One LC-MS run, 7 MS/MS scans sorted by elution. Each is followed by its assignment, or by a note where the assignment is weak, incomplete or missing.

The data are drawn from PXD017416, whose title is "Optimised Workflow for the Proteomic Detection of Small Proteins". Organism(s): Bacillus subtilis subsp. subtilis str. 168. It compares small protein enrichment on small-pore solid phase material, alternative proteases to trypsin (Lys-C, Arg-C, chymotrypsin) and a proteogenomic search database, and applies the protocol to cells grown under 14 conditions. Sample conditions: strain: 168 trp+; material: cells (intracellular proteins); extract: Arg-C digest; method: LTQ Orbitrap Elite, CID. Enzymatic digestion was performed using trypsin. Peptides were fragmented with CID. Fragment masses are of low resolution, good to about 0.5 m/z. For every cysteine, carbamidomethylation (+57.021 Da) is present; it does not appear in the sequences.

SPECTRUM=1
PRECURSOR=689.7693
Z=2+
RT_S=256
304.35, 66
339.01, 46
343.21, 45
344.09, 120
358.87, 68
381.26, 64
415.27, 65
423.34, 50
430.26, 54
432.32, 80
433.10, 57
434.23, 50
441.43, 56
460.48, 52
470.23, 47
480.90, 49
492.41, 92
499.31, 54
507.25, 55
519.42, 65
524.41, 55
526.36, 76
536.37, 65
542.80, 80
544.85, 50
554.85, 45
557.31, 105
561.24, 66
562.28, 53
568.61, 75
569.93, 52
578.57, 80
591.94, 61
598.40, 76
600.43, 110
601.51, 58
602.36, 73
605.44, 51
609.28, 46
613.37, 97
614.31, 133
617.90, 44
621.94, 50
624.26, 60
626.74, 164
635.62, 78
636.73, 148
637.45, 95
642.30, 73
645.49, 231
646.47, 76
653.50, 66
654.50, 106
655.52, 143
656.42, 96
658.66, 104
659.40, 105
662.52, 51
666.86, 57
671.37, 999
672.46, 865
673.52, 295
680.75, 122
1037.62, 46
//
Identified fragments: none
Hits: not identified
Observed mass: 1377.524 Da

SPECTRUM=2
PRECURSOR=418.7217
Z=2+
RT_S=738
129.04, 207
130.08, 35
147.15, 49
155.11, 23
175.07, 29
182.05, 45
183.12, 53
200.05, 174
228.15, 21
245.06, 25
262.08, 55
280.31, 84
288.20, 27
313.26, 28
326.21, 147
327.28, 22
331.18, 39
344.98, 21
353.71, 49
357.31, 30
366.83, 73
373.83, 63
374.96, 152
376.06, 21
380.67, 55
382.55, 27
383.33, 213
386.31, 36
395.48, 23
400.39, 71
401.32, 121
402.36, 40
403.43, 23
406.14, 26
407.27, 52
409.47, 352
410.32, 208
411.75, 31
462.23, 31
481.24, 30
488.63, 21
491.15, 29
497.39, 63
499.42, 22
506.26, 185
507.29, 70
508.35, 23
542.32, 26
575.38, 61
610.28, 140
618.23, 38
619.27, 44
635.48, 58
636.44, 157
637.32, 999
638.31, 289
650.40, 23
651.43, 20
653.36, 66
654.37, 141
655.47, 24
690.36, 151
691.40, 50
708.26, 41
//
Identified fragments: 147.15 y(1) +K, 262.08 y(2) +D, 506.26 y(4) +ML, 637.32 y(5) +M, 383.33 y(6)^2+ +K, 200.05 b(2) +AK, 331.18 b(3) +M, 462.23 b(4) +M, 575.38 b(5) +L, 690.36 b(6) +D, 129.04 y(1)-H2O, 619.27 y(5)-H2O, 182.05 b(2)-H2O, 183.12 b(2)-NH3, 313.26 b(3)-H2O, 409.47 prec-H2O^2+, 507.29 y(4) isotope, 638.31 y(5) isotope, 691.40 b(6) isotope
Hits:
1. AKMMLDK, 90%
Formula: C35H65N9O10S2; Monoisotopic mass: 835.4296 Da; Bonds covered: 6 of 6; Protein's organism: Bacillus subtilis; Observed mass: 835.429 Da

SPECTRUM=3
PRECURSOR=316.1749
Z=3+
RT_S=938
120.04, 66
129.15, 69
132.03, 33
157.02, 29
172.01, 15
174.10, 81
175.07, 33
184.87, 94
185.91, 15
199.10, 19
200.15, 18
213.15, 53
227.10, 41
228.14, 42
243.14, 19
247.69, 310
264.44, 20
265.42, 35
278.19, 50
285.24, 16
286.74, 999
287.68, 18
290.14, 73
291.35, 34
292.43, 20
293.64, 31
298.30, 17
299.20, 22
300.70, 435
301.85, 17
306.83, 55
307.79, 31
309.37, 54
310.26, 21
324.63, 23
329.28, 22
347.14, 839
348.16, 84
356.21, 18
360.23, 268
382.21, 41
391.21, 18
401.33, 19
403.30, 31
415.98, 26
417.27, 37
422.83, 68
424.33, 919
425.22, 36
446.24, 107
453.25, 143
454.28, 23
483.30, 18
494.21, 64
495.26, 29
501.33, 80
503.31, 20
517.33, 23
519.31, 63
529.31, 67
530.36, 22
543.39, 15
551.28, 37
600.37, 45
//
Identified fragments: 290.14 y(2) +DR, 347.14 y(3) +G, 174.10 y(3)^2+, 446.24 y(4) +V, 517.33 y(5) +A, 501.33 b(5), 600.37 b(6) +V, 300.70 b(6)^2+
Hits:
1. SIQTAVGDR, 25%
Observed mass: 945.503 Da

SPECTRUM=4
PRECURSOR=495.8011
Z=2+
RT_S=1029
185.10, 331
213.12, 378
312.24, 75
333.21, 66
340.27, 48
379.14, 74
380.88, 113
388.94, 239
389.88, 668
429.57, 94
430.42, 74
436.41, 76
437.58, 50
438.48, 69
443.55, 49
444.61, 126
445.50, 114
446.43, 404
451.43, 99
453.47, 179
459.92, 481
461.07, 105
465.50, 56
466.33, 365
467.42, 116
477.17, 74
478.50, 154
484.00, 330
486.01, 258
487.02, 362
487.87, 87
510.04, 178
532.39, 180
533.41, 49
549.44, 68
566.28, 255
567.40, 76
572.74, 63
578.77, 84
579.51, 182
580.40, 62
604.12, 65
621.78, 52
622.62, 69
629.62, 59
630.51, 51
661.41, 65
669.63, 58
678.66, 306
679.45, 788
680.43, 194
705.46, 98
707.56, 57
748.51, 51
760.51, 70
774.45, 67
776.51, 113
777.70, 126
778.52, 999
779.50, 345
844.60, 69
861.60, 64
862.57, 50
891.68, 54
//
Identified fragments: 333.21 y(3) +GEK, 532.39 y(5) +AK, 679.45 y(6) +F, 340.27 y(6)^2+, 778.52 y(7) +V, 389.88 y(7)^2+, 891.68 y(8) +L, 446.43 y(8)^2+, 213.12 b(2) +VL, 312.24 b(3) +V, 844.60 b(8), 661.41 y(6)-H2O, 760.51 y(7)-H2O, 380.88 y(7)-H2O^2+, 185.10 a(2), 487.02 prec-H2O^2+, 533.41 y(5) isotope, 680.43 y(6) isotope, 779.50 y(7) isotope
Hits:
1. VLVFAKGEK, 95%
Formula: C47H79N11O12; Monoisotopic mass: 989.5910 Da; Bonds covered: 6 of 8; Protein's organism: Bacillus subtilis; Observed mass: 989.588 Da

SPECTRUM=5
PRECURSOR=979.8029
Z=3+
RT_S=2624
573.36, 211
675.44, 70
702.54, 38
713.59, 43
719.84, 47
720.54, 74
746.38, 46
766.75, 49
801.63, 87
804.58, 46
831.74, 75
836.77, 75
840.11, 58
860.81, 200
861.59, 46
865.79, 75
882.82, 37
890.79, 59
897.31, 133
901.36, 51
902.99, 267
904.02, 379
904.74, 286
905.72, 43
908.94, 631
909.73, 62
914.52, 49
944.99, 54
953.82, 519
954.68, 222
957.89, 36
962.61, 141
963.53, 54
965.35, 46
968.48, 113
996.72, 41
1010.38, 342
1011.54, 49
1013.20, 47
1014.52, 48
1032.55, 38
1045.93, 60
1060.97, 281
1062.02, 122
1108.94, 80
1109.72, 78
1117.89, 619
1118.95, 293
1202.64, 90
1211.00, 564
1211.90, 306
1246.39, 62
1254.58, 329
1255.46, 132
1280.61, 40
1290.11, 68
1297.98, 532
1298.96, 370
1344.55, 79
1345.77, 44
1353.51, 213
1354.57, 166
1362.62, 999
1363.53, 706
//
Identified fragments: none
Hits: unidentified
Observed mass: 2936.387 Da

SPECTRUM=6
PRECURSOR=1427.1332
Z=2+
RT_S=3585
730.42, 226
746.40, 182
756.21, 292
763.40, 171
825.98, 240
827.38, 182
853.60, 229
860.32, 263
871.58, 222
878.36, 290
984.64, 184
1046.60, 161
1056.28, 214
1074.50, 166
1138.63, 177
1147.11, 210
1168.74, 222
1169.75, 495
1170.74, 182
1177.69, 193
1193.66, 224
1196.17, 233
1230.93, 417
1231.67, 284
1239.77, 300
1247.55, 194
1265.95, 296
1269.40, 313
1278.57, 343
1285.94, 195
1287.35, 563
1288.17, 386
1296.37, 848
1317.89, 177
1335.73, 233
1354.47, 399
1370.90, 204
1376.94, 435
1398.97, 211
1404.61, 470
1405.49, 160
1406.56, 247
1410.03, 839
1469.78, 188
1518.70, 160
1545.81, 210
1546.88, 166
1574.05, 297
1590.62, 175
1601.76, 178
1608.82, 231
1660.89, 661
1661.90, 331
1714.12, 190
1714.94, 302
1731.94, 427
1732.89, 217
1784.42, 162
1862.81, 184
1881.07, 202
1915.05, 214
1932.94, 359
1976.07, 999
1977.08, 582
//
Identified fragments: none
Hits: unidentified
Observed mass: 2852.252 Da

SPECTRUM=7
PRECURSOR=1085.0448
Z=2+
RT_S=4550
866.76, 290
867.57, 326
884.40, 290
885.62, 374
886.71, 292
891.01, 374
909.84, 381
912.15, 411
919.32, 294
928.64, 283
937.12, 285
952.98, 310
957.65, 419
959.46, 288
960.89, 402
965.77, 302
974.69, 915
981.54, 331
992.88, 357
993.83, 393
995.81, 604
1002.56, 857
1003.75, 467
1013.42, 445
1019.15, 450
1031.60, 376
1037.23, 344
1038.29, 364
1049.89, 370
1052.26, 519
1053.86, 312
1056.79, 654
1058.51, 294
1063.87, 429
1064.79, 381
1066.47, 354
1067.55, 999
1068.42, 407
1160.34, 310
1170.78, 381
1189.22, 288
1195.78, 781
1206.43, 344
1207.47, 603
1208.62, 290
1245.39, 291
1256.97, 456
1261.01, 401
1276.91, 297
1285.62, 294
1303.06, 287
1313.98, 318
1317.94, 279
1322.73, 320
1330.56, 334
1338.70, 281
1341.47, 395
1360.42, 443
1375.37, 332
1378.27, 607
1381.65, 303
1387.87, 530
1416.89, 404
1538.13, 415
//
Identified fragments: none
Hits: unidentified
Observed mass: 2168.075 Da